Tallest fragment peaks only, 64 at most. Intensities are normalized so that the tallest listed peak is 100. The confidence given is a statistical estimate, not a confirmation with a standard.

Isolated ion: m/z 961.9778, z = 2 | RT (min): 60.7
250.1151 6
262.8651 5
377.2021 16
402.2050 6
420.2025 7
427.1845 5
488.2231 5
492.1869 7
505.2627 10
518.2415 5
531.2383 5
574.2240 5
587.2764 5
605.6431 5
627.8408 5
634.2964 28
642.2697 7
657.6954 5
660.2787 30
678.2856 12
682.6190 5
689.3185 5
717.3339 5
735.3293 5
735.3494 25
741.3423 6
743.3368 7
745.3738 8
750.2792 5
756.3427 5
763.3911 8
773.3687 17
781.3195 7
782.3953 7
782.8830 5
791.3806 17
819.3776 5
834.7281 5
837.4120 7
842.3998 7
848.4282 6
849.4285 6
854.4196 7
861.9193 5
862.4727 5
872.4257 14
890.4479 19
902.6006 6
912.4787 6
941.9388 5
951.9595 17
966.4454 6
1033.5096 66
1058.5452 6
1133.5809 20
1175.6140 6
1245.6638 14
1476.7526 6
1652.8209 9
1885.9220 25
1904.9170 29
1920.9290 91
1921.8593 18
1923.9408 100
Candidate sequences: {"SVSSSTELVANLTEQTEK": 0.90}
Precursor error: -3.6 ppm | Source protein: AT-hook containing transcription factor 1 (AHCTF1, A0ABI0NZI5) | Species: Bos taurus
Ions assigned: y9 1033.5096; b7-H2O 660.2787; y5 634.2964; y6 735.3494; b9 890.4479; b8 791.3806; b8-H2O 773.3687; y3 377.2021; b9-H2O 872.4257; y11 1245.6638; b7 678.2856; y4 505.2627; y7 iso1 849.4285; y7 848.4282; b6-H2O 531.2383; y6-H2O 717.3339

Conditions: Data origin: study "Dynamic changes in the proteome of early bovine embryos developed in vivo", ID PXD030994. This sample is of Bos taurus origin. Protein digestion was performed with trypsin. The spectra were recorded on timsTOF Pro.